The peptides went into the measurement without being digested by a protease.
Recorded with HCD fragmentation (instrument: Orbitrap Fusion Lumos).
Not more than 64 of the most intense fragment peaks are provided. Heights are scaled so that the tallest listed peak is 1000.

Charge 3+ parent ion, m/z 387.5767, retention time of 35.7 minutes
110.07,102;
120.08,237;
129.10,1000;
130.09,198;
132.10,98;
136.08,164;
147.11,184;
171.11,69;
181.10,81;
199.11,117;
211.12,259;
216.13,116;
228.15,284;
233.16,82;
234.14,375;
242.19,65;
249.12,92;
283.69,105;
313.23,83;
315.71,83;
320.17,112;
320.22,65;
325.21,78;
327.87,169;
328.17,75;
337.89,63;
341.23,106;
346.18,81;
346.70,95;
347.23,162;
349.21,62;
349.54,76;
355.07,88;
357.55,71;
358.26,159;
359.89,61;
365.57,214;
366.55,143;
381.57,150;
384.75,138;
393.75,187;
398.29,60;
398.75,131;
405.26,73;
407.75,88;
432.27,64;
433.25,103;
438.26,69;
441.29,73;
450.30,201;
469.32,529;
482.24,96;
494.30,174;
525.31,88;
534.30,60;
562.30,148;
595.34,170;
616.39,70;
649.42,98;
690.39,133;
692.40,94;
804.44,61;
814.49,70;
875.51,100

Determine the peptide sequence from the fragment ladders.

Neutral precursor mass: 1159.708 Da, from m/z 387.5767 at charge 3+.

Reading from the C-terminal end, the y series starts at water plus a proton (19.018):
y1 147.11: +128.09 = K
y2 234.14: +87.03 = S
y3 347.23: +113.09 = L/I
y4 494.30: +147.07 = F
y5 595.34: +101.04 = T
y6 692.40: +97.06 = P
Last y ion to whole peptide (MH+): 468.32 = a stretch of undetermined residues

For the b series, read from the N-terminus and start from a proton (1.007):
b2 228.15: +227.14 = a gap that could be A + R, or L/I + N, or Q + V
b3 341.23: +113.08 = L/I
b4 469.32: +128.09 = K
b 814.49: +345.17 = a stretch of undetermined residues
From the final b ion to the full peptide (MH+, water subtracted): 328.21 = a stretch of undetermined residues

That gives [gap 227.14]LKPTFLSK; these steps do not settle the rest. I and L are not distinguished.

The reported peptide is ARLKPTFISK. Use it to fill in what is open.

227.14: AR, 227.138 by calculation
Calculated mass 1159.708 Da; observed 1159.708 Da.

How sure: almost certain
Labelled peaks:
129.10  y1-H2O
469.32  b4
234.14  y2
228.15  b2
211.12  b2-NH3
120.08  F immonium
130.09  y1-NH3
147.11  y1
494.30  y4
595.34  y5
347.23  y3
381.57  p-H2O+++
398.75  b7-H2O++
199.11  int. PT
216.13  y2-H2O
341.23  b3
283.69  b5++
649.42  b6-H2O
346.70  y6++
692.40  y6
249.12  int. TF
407.75  b7++
313.23  a3
181.10  int. PT-H2O
346.18  int. PTF
325.21  b6-H2O++
328.17  int. PTF-H2O
814.49  b7
171.11  int. PT-CO
242.19  int. LK
398.29  int. RLK